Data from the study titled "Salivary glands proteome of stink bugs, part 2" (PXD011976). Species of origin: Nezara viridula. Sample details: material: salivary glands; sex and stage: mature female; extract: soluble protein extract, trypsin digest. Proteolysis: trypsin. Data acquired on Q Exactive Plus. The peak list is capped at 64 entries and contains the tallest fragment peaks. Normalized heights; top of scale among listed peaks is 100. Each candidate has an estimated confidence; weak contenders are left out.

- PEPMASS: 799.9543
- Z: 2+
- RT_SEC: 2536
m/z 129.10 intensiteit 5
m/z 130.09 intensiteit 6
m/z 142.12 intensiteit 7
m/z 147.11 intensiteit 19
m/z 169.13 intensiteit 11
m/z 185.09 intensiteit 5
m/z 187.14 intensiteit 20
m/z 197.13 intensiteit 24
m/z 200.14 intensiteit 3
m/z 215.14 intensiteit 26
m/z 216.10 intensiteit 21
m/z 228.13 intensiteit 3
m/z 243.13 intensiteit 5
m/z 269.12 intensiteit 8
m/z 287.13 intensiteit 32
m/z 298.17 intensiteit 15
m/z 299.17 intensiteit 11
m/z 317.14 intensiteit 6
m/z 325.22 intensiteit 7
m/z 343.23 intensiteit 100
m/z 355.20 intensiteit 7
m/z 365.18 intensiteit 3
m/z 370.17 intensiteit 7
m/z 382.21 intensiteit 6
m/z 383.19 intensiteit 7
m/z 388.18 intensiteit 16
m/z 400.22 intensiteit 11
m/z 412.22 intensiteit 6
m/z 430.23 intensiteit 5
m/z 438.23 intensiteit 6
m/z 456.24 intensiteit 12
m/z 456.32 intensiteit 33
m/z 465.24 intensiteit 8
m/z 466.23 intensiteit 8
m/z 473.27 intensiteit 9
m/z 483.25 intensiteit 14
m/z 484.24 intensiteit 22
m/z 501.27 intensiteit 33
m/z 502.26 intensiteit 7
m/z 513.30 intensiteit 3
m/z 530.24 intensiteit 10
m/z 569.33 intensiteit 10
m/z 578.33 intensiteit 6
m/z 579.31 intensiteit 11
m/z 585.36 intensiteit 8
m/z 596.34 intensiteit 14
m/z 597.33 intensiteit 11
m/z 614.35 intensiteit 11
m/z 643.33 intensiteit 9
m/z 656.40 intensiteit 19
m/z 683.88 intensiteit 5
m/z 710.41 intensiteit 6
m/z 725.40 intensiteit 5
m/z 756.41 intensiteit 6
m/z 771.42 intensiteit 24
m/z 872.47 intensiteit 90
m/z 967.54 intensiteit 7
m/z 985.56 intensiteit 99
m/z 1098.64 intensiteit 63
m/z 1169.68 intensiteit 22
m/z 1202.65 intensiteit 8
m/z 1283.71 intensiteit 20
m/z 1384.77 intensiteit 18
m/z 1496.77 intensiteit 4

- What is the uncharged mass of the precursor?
  Multiplying (m/z − 1.00728) by 2 gives a neutral mass of 1597.894 Da.

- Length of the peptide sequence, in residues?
  A total of 15 residues.

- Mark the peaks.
  147.11 y1, 343.23 y3, 456.32 y4, 585.36 y5, 656.40 y6, 771.42 y7, 872.47 y8, 985.56 y9, 1098.64 y10, 1169.68 y11, 1283.71 y12, 1384.77 y13, 215.14 b2, 430.23 b4, 501.27 b5, 614.35 b6, 129.10 y1-H2O, 130.09 y1-NH3, 325.22 y3-H2O, 967.54 y9-H2O, 683.88 y13-H2O++, 197.13 b2-H2O, 298.17 b3-H2O, 412.22 b4-H2O, 483.25 b5-H2O, 484.24 b5-NH3, 596.34 b6-H2O, 597.33 b6-NH3, 710.41 b7-NH3, 187.14 a2, 473.27 a5, 216.10 TN internal, 243.13 EL internal, 269.12 TNA-H2O internal, 287.13 TNA internal, 299.17 NAL internal, 317.14 TTN internal, 388.18 TTNA internal, 400.22 TNAL internal

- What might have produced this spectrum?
  1. LTTNALLTDAELPVK | firm